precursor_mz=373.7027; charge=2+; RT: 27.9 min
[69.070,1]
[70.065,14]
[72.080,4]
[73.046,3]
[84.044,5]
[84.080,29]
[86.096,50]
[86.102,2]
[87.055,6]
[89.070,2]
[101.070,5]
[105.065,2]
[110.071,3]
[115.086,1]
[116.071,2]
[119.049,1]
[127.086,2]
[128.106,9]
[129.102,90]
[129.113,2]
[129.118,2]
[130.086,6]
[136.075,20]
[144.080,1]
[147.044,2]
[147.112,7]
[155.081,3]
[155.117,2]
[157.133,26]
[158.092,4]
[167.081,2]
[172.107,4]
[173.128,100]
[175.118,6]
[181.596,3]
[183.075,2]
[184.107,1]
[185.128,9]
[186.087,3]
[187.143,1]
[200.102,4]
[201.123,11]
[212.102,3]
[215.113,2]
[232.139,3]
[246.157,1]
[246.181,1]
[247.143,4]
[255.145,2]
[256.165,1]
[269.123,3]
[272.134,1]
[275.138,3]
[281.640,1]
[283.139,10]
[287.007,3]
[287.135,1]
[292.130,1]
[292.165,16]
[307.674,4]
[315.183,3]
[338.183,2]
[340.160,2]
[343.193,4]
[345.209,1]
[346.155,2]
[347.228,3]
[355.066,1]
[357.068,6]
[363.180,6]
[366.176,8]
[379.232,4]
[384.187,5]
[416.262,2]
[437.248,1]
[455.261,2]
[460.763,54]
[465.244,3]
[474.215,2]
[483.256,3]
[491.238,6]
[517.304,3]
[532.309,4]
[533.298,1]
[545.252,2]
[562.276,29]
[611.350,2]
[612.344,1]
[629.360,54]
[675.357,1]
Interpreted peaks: y1 +R 175.118, y2 +G 232.139, y3 +M 363.180, y4 +Q 491.238, y5 +A 562.276, y5++ 281.640, y6 +L 675.357, y6++ 338.183, b2 +AL 185.128, b3 +A 256.165, y1-NH3 158.092, y2-NH3 215.113, y3-NH3 346.155, y4-NH3 474.215, y5-NH3 545.252, a2 157.133, Q-NH3 immonium 84.044, L/I immonium 86.096, Q immonium 101.070, R immonium 129.113
Call: ALAQMGR - 90%
Mods: none
Elemental formula: C30H55N11O9S
Bonds covered: 6 of 6
Protein: Complement C3 (C3, P01024)
Residues: 1195-1201
Taxon: Homo sapiens
Measured neutral mass: 745.391 Da
Termini: one end was not made by the enzyme
Order not shown by the fragments: none

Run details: Sample organism: Homo sapiens. The peptides come from proteins digested with trypsin. Run on Orbitrap Eclipse, fragmented with HCD.